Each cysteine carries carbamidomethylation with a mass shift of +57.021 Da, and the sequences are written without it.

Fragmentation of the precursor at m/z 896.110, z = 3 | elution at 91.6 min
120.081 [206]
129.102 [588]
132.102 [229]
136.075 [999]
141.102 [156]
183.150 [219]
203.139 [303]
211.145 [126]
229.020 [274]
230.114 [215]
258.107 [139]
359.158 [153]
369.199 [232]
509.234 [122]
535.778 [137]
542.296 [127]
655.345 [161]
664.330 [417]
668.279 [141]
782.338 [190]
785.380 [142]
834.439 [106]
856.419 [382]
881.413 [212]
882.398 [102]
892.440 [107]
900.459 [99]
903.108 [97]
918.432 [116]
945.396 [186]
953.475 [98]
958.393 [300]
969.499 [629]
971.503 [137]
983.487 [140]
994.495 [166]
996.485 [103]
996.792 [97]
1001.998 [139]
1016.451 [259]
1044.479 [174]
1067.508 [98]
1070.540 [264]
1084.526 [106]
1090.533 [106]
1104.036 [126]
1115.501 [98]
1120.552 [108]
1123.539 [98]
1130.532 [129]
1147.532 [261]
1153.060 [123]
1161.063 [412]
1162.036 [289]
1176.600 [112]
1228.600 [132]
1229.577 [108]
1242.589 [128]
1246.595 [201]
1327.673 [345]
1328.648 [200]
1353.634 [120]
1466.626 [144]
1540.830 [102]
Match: KQLGDNEAITQEIVGCAHLENYAL (prob. 0.99)
Modified residues: only the fixed ones | Formula: C115H184N32O40S | Calculated monoisotopic mass: 2685.3068 Da | Intensity explained: 49% | Bond coverage: 13 of 23 | From protein: Vacuolar protein sorting-associated protein VTA1 homolog (VTA1, Q9NP79) | Species: Homo sapiens | Stretches of unproven order: K1-G4, N6-E7, Q11-E12, G15-E20
Fragment matches:
120.081 [206] [b2-H2O++]
129.102 [588] [?]
132.102 [229] [y1]
136.075 [999] [Imm-Y]
141.102 [156] [?]
183.150 [219] [?]
203.139 [303] [y2]
211.145 [126] [?]
229.020 [274] [?]
230.114 [215] [TQ internal]
258.107 [139] [QE internal]
359.158 [153] [TQE internal]
369.199 [232] [?]
509.234 [122] [?]
535.778 [137] [b10++]
542.296 [127] [b5]
655.345 [161] [?]
664.330 [417] [b12++]
668.279 [141] [?]
782.338 [190] [?]
785.380 [142] [b7]
834.439 [106] [?]
856.419 [382] [b8]
881.413 [212] [?]
882.398 [102] [?]
892.440 [107] [?]
900.459 [99] [?]
903.108 [97] [?]
918.432 [116] [?]
945.396 [186] [?]
953.475 [98] [?]
958.393 [300] [?]
969.499 [629] [b9]
971.503 [137] [?]
983.487 [140] [?]
994.495 [166] [?]
996.485 [103] [?]
996.792 [97] [?]
1001.998 [139] [?]
1016.451 [259] [?]
1044.479 [174] [?]
1067.508 [98] [?]
1070.540 [264] [b10]
1084.526 [106] [?]
1090.533 [106] [?]
1104.036 [126] [b20++]
1115.501 [98] [?]
1120.552 [108] [?]
1123.539 [98] [?]
1130.532 [129] [y20++]
1147.532 [261] [y10]
1153.060 [123] [?]
1161.063 [412] [b21++]
1162.036 [289] [?]
1176.600 [112] [?]
1228.600 [132] [y11-H2O]
1229.577 [108] [y11-NH3]
1242.589 [128] [b22++]
1246.595 [201] [y11]
1327.673 [345] [b12]
1328.648 [200] [?]
1353.634 [120] [?]
1466.626 [144] [?]
1540.830 [102] [?]

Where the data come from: Origin (species): Homo sapiens. Sample details: material: frontal cortex; clinical group: Alzheimer's disease. The proteins were cleaved with Lys-N. MS instrument: Orbitrap Eclipse | fragmentation: HCD.